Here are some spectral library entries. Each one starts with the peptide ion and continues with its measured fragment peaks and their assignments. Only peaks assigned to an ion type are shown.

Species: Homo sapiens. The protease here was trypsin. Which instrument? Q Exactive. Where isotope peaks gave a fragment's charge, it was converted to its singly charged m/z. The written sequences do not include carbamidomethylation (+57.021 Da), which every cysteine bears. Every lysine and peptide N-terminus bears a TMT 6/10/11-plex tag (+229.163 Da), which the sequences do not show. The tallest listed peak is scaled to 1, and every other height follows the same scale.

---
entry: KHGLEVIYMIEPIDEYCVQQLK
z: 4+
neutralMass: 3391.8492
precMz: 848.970
Mz: [133.043,136.075,183.149,211.143,217.081,228.134,230.169,232.111,245.076,260.105,324.100,326.170,376.274,408.139,455.213,489.358,587.426,599.404,600.390,617.416,618.276,724.486,727.465,728.448,745.475,781.506,844.542,866.595,894.589,995.637,1004.574,1023.633,1094.707,1122.701,1167.633,1207.791,1235.782,1370.851,1398.847,1411.704,1501.894,1529.887,1614.975,1642.972,1744.021,1772.013,1869.068,2226.220]
ab: [0.017,0.089,0.060,0.024,0.012,0.011,0.050,0.027,0.038,0.014,0.015,0.121,0.260,0.012,0.089,0.245,0.022,0.015,0.050,0.124,0.018,0.015,0.053,0.091,0.184,0.015,0.096,0.015,0.035,0.032,0.074,0.325,0.106,0.532,0.016,0.055,0.773,0.092,1.000,0.011,0.052,0.650,0.020,0.236,0.014,0.472,0.020,0.018]
ann: ["imm(C(cam))","imm(Y)","int(PI-CO)","int(PI)","int(DE-CO)","int(VQ)","whole tag","int(CV-CO)","int(DE)","int(CV)","int(YC)","int(PID)","y1","int(DEY)","int(EPID)","y2","b1","y3-H2O","y3-NH3","y3","int(PIDEY)","b2","y4-H2O","y4-NH3","y4","b3","y5","a4","b4","a5","y6","b5","a6","b6","y7","a7","b7","a8","b8","y9","a9","b9","a10","b10","a11","b11","b12","b15"]
Reliability: secure, 99%